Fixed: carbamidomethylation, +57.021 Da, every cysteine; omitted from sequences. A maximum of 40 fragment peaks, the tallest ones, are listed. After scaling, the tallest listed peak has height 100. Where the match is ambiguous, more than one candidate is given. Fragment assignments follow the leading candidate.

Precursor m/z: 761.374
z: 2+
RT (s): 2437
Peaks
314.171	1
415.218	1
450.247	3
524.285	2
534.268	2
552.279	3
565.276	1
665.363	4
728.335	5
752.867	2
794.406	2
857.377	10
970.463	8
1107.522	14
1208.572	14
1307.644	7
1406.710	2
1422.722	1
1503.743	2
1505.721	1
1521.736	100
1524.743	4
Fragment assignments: prec+ = 1521.736; y9+ = 1107.522; y10+ = 1208.572; y7+ = 857.377; y8+ = 970.463; y11+ = 1307.644; y6+ = 728.335; b6+ = 665.363; b5+ = 552.279; y4+ = 450.247; y12+ = 1406.710; prec-NH3++ = 752.867; b5-H2O+ = 534.268; b7+ = 794.406; a5+ = 524.285; b4+ = 415.218; y5+ = 565.276; b3+ = 314.171
Leading candidate: DVVTHIEYDAFGR (secure)
Mods: none; Elemental formula: C68H100N18O22; Share of listed intensity explained: 96%; Cleavages seen: 9 of 12; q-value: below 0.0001

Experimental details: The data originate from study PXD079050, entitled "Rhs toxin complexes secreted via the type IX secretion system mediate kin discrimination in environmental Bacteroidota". The biological material was derived from Chryseobacterium nematophagum. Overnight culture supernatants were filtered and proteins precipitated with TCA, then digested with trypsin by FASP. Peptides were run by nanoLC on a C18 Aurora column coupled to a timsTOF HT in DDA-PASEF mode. The protease used was trypsin. Analysis was carried out on timsTOF HT.